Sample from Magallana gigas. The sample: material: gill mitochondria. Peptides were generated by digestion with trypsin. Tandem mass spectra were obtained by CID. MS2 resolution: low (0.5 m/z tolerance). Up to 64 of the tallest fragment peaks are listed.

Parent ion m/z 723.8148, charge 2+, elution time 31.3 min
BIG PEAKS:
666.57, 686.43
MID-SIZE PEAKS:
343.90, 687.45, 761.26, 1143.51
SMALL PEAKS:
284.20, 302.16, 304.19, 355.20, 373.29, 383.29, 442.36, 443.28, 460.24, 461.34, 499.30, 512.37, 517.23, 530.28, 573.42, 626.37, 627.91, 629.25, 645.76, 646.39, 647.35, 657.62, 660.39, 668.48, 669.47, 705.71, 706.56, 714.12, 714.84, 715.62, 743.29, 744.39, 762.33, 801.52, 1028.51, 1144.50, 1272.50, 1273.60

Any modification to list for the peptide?
No modification to report.

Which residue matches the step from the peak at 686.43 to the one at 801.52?
Peak-to-peak difference 115.09; matches aspartate (D), residue mass 115.03.

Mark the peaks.
304.19,y(2) +ER
686.43,y(5) +PRE
343.90,y(5)^2+
801.52,y(6) +D
573.42,y(9)^2+ +SQE
666.57,y(10)^2+ +W
302.16,b(2) +DW
517.23,b(4) +SQ
646.39,b(5) +E
761.26,b(6) +D
1143.51,b(9) +PRE
1272.50,b(10) +E
668.48,y(5)-18
743.29,b(6)-18
714.84,precursor-18^2+
715.62,precursor-17^2+
647.35,b(5) M+1
687.45,y(5) M+1
762.33,b(6) M+1
1144.50,b(9) M+1
1273.60,b(10) M+1

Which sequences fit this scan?
DWSQEDPREER (firm)

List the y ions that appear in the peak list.
y2, y5, y6, y9 and y10.

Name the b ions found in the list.
b2, b4, b5, b6, b9 and b10.

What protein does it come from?
Succinate--CoA ligase [ADP-forming] subunit beta, mitochondrial (CGI_10016417, K1QCQ5), residues 282 to 292; the same sequence is also encoded elsewhere (other genes: 3).

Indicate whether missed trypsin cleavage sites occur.
n = 1; after R8.